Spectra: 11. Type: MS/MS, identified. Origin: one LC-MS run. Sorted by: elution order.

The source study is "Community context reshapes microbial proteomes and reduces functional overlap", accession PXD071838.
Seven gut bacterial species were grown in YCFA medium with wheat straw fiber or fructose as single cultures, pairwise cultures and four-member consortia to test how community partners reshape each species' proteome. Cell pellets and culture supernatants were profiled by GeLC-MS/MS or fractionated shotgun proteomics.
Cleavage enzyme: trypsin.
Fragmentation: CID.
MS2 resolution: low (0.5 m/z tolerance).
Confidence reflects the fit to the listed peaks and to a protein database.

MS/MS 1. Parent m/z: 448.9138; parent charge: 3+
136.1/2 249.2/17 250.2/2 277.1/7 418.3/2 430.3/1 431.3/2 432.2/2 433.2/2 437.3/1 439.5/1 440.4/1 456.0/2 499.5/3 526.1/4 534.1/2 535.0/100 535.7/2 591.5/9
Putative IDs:
- YIASHQNLTVAK | fairly high
Modifications: none; Chemical formula: C60H97N17O18; Mass error: -0.1 ppm; Share of listed intensity explained: 84%; Bonds covered: 3 of 11; Source protein: LPXTG-motif cell wall anchor domain-containing protein/fimbrial isopeptide formation D2 domain-containing protein (SAMN02745229_01516, A0A1M5YIL5); Taxon: Butyrivibrio fibrisolvens; Order not shown by the fragments: S4-K12
Peak annotations: 249.2 a2; 277.1 b2; 499.5 y9(2+); 535.0 y10(2+); 591.5 y11(2+)

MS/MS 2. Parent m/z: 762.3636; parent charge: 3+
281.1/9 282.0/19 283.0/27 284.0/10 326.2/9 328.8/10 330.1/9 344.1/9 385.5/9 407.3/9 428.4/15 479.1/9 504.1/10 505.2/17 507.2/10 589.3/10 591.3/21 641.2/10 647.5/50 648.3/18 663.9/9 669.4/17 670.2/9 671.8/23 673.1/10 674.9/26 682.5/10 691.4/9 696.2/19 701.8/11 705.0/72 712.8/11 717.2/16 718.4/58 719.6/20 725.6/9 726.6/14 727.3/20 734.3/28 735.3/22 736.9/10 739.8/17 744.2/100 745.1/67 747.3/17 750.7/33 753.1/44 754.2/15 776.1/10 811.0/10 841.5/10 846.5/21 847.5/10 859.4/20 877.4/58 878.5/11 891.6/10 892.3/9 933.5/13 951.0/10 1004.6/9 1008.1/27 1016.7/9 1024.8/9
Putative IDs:
- SSGGGGGGSSSVPYNSTGAAYVIPR | fairly high
Modifications: none; Chemical formula: C96H149N29O36; Mass error: -1.3 ppm; Share of listed intensity explained: 25%; Bonds covered: 7 of 24; Source protein: Uncharacterized protein (SAMN02745229_02035, A0A1M5Z7X2); Taxon: Butyrivibrio fibrisolvens; Order not shown by the fragments: S1-S9, S11-V12, P13-T17, G18-A19, Y21-V22, I23-R25
Peak annotations: 647.5 y5; 691.4 b10; 705.0 y13(2+); 718.4 y6; 841.5 y16(2+); 846.5 y8; 847.5 y8+i; 877.4 b12; 878.5 b12+i; 951.0 b22(2+)

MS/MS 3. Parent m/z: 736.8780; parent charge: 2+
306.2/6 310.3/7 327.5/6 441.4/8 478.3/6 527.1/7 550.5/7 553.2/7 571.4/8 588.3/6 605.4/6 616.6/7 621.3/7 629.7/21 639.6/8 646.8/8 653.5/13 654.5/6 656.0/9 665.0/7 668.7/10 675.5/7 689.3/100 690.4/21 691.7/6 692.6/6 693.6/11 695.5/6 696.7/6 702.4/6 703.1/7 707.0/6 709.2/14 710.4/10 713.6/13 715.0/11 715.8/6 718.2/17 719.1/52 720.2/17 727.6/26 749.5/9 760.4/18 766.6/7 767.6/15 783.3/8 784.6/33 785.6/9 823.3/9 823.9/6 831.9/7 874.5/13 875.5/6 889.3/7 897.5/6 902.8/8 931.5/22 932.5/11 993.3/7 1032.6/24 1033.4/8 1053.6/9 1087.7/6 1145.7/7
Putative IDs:
- LTLITGNAPGNDMR | high
Modifications: none; Chemical formula: C61H105N19O21S; Mass error: -2.6 ppm; Share of listed intensity explained: 44%; Bonds covered: 7 of 13; Order not shown by the fragments: L1-L3, P9-D12, M13-R14
Peak annotations: 306.2 y2; 310.3 b3-18; 441.4 b4; 571.4 a6; 689.3 y6; 690.4 y6+i; 695.5 b7-18; 713.6 b7; 760.4 y7; 766.6 b8-18; 767.6 b8-17; 784.6 b8; 785.6 b8+i; 874.5 y8; 875.5 y8+i; 931.5 y9; 932.5 y9+i; 1032.6 y10; 1033.4 y10+i; 1145.7 y11

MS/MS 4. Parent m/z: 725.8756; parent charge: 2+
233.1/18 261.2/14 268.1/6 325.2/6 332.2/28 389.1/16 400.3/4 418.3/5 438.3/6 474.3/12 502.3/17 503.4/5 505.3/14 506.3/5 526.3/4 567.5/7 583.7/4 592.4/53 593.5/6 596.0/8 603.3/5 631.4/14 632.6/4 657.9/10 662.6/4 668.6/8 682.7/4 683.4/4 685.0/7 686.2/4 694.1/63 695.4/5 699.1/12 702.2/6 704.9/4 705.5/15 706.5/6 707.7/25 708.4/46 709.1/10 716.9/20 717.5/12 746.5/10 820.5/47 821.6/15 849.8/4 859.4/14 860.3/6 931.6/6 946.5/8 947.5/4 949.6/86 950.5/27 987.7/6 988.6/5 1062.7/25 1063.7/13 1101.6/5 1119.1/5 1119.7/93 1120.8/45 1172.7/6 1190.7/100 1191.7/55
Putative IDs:
- M(ox)IAGLEDISSGTLK | high
Modifications: oxidation on M1; Chemical formula: C61H107N15O23S; Mass error: -1.3 ppm; Share of listed intensity explained: 69%; Bonds covered: 9 of 13; Source protein: Multiple sugar transport system ATP-binding protein (SAMN02745229_02820, A0A1M5ZY59); Taxon: Butyrivibrio fibrisolvens; Order not shown by the fragments: M1-I2, G11-K14
Peak annotations: 233.1 a2; 261.2 b2; 332.2 b3; 400.3 y4-18; 418.3 y4; 474.3 a5; 502.3 b5; 503.4 b5+i; 505.3 y5; 506.3 y5+i; 592.4 y6; 593.5 y6+i; 596.0 y12(2+); 603.3 a6; 631.4 b6; 632.6 b6+i; 705.5 y7; 706.5 y7+i; 716.9 parent-18(2+); 746.5 b7; 820.5 y8; 821.6 y8+i; 859.4 b8; 860.3 b8+i; 931.6 y9-18; 946.5 b9; 947.5 b9+i; 949.6 y9; 950.5 y9+i; 1062.7 y10; 1063.7 y10+i; 1101.6 y11-18; 1119.7 y11; 1120.8 y11+i; 1172.7 y12-18; 1190.7 y12

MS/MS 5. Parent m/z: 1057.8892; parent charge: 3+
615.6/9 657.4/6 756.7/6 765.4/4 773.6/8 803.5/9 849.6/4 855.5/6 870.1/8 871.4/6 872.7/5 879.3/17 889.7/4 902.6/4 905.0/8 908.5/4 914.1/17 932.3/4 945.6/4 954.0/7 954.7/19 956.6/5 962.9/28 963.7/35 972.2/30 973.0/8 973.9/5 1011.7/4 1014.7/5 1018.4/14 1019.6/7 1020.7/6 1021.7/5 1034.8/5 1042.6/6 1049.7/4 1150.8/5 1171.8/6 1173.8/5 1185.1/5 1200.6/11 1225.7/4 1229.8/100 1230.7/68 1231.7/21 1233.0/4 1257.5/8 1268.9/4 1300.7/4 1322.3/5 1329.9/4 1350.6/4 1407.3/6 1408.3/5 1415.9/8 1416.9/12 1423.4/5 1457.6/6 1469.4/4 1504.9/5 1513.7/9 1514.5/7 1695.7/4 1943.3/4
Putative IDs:
- GDTATGATKPATVETGAQVSVPLFVNQGDVIK | fairly high
Modifications: none; Chemical formula: C138H227N37O48; Mass error: -0.0 ppm; Share of listed intensity explained: 57%; Bonds covered: 11 of 31; Source protein: Elongation factor P (efp, A0A1M5TSD0); Taxon: Butyrivibrio fibrisolvens; Order not shown by the fragments: G1-K9, P10-V13, T15-A17, Q18-V19, S20-V21, P22-F24, Q27-D29, V30-I31
Peak annotations: 615.6 y11(2+); 657.4 b8-18; 765.4 b17(2+); 773.6 y7; 803.5 b9; 855.5 y8-17; 870.1 b19-18(2+); 879.3 b19(2+); 954.7 b11-17; 962.9 b21-18(2+); 972.2 b21(2+); 1150.8 b24(2+); 1171.8 b13; 1200.6 b25(2+); 1229.8 y11; 1230.7 y11+i; 1257.5 b26(2+); 1300.7 b14; 1407.3 b29(2+); 1415.9 y13; 1513.7 b31(2+); 1943.3 b21

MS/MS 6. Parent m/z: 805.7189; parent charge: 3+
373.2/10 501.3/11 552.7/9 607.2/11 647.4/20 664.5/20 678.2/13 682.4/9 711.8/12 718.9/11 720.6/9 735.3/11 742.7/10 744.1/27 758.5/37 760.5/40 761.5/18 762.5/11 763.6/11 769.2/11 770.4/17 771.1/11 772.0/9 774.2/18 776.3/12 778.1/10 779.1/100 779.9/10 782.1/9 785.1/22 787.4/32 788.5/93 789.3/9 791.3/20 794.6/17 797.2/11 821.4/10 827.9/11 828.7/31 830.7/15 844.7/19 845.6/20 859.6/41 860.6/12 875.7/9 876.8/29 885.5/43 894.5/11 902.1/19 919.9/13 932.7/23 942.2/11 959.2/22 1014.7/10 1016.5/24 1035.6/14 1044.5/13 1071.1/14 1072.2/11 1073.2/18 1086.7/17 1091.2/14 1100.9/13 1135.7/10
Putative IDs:
- YSDPALLVDGTYDNQVGNFAAGK | fairly high
Modifications: none; Chemical formula: C107H159N27O37; Mass error: -1.7 ppm; Share of listed intensity explained: 26%; Bonds covered: 7 of 22; Source protein: Raffinose/stachyose/melibiose transport system substrate-binding protein (SAMN02745229_01877, A0A1M5Z072); Taxon: Butyrivibrio fibrisolvens; Order not shown by the fragments: Y1-L6, D9-Q15, G17-F19, A21-K23
Peak annotations: 647.4 b6; 664.5 y7; 760.5 b7; 761.5 b7+i; 763.6 y8; 779.1 y15(2+); 828.7 y16(2+); 859.6 b8; 860.6 b8+i; 1035.6 b19(2+); 1071.1 b20(2+)

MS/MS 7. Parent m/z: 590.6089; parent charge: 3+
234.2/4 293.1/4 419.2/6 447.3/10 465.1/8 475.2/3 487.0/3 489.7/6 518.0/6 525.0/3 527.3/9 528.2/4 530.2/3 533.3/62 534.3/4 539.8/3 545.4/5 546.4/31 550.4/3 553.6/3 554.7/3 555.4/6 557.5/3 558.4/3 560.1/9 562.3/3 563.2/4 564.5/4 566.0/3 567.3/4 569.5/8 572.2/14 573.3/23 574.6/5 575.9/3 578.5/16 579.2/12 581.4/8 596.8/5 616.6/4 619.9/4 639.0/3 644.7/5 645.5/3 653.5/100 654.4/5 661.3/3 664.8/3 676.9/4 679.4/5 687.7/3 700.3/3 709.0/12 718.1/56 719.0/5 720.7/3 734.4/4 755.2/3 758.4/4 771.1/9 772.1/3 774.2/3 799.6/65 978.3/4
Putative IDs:
- GDYELTLDEFGAFHR | high
Modifications: none; Chemical formula: C80H112N20O26; Mass error: -0.4 ppm; Share of listed intensity explained: 62%; Bonds covered: 6 of 14; Source protein: Uncharacterized protein (SAMN02745229_03760, A0A1M6ENJ7); Taxon: Butyrivibrio fibrisolvens; Order not shown by the fragments: G1-D2, L7-E9, F10-R15
Peak annotations: 447.3 b4-18; 465.1 b4; 533.3 y13(3+); 546.4 y9(2+); 560.1 b5-18; 569.5 y5-18; 578.5 b5; 653.5 y11(2+); 679.4 b6; 709.0 y12-18(2+); 718.1 y12(2+); 734.4 y6; 799.6 y13(2+)

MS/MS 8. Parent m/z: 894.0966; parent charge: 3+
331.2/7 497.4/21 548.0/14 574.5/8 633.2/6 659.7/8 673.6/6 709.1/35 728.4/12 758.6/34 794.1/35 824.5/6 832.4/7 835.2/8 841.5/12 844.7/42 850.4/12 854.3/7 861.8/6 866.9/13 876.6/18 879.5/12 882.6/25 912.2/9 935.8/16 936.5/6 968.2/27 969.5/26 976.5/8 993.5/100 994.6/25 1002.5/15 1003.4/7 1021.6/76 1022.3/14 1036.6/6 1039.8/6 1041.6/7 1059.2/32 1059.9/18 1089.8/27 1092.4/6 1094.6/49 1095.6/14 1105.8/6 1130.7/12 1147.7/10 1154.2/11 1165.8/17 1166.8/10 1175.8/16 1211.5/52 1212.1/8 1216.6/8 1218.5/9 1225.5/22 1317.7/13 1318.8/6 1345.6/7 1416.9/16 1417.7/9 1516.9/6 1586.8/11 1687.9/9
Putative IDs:
- IQNEGWLDFDVVVATPDM(ox)M(ox)GVVGR | fairly high
Modifications: oxidation on M18 and oxidation on M19; Chemical formula: C117H182N30O38S2; Mass error: +0.3 ppm; Share of listed intensity explained: 64%; Bonds covered: 10 of 23; Order not shown by the fragments: I1-W6, D8-D10, P16-V21, G23-R24
Peak annotations: 331.2 y3; 497.4 y9(2+); 548.0 y10(2+); 633.2 y12(2+); 659.7 b11(2+); 673.6 y13-18(2+); 709.1 b12(2+); 728.4 b6; 758.6 b13(2+); 794.1 b14(2+); 824.5 b7-17; 841.5 b7; 844.7 b15(2+); 879.5 y8-17; 968.2 y18-18(2+); 976.5 y9-17; 993.5 y9; 994.6 y9+i; 1089.8 y20-18(2+); 1094.6 y10; 1095.6 y10+i; 1147.7 y11-18; 1154.2 y21-18(2+); 1165.8 y11; 1166.8 y11+i; 1175.8 b21(2+); 1211.5 y22-18(2+); 1218.5 b10; 1225.5 b22(2+); 1317.7 b11; 1318.8 b11+i; 1416.9 b12; 1417.7 b12+i; 1586.8 b14; 1687.9 b15

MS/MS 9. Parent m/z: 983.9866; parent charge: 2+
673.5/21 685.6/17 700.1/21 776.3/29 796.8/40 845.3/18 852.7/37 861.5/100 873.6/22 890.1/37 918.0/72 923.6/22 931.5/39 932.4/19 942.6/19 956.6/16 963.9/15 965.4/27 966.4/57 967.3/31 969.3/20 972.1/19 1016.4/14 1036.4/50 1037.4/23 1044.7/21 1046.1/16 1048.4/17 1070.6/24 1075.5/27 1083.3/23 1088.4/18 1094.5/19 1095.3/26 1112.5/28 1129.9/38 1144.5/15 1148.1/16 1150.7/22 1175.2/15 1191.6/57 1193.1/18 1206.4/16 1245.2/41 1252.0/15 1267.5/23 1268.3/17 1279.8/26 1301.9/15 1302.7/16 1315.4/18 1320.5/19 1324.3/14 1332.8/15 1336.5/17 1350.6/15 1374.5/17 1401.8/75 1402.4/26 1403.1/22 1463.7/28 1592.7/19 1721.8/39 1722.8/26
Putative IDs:
- FVLEGTEFLNEALEELN | high
Modifications: none; Chemical formula: C89H135N19O31; Mass error: +0.8 ppm; Share of listed intensity explained: 25%; Bonds covered: 9 of 16; Source protein: Leucyl aminopeptidase (Aminopeptidase T) (SAMN02745229_00281, A0A1M5QEV9); Taxon: Butyrivibrio fibrisolvens; Order not shown by the fragments: F1-T6, E11-A12, L16-N17
Peak annotations: 776.3 b7; 923.6 b8; 931.5 y8; 932.4 y8+i; 1036.4 b9; 1037.4 b9+i; 1044.7 y9; 1150.7 b10; 1191.6 y10; 1320.5 y11; 1350.6 b12; 1463.7 b13; 1592.7 b14; 1721.8 b15; 1722.8 b15+i

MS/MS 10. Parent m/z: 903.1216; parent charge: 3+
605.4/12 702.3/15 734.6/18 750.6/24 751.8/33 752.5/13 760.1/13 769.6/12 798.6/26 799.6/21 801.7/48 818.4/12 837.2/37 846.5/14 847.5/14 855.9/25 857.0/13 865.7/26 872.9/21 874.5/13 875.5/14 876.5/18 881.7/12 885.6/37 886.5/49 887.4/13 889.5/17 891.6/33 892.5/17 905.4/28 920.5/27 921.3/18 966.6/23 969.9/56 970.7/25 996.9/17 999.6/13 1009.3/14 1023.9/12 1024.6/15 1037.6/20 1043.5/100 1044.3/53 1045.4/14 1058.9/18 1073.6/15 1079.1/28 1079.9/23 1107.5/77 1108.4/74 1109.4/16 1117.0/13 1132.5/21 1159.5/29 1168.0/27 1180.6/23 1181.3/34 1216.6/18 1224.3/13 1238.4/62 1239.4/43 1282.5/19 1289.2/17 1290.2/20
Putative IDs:
- MTDFGAFVELESGIDALLHVSQISK | high
Modifications: none; Chemical formula: C121H191N29O39S; Mass error: -5.4 ppm; Share of listed intensity explained: 27%; Bonds covered: 11 of 24; Source protein: Small subunit ribosomal protein S1 (SAMN02745229_03722, A0A1M6EGE7); Taxon: Butyrivibrio fibrisolvens; Order not shown by the fragments: M1-T2, G5-A6, V8-E11, S12-A16, H19-V20, I23-K25
Peak annotations: 734.6 y14(2+); 798.6 y7; 969.9 y18(2+); 1024.6 y9; 1043.5 y19(2+); 1073.6 b20(2+); 1107.5 y21(2+); 1117.0 b21(2+); 1180.6 y22(2+); 1181.3 b22(2+); 1238.4 y23(2+)

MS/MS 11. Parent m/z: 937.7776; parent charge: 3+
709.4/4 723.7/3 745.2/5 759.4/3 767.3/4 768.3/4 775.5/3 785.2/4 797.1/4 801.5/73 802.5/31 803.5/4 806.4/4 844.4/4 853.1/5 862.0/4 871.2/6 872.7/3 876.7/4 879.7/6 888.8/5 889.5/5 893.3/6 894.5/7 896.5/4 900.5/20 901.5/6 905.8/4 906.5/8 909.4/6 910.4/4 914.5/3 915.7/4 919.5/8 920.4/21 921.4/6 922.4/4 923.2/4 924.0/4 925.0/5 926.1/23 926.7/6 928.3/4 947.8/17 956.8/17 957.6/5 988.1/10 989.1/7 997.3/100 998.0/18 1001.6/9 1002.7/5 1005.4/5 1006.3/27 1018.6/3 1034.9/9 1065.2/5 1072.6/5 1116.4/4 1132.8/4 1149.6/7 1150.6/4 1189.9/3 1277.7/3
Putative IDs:
- QTEGFYYFIQFDAEATVPAELESR | fairly high
Modifications: none; Chemical formula: C129H183N29O42; Mass error: +1.2 ppm; Share of listed intensity explained: 52%; Bonds covered: 6 of 23; Source protein: Small ribosomal subunit protein bS6 (rpsF, A0A1M5Y0I8); Taxon: Butyrivibrio fibrisolvens; Order not shown by the fragments: Q1-I9, F11-E14, P18-R24
Peak annotations: 801.5 y7; 802.5 y7+i; 900.5 y8; 901.5 y8+i; 956.8 b16(2+); 997.3 b17-18(2+); 1001.6 y9; 1002.7 y9+i; 1006.3 b17(2+); 1034.9 y18-18(2+) or y18-17(2+); 1072.6 y10; 1149.6 b9; 1150.6 b9+i; 1277.7 b10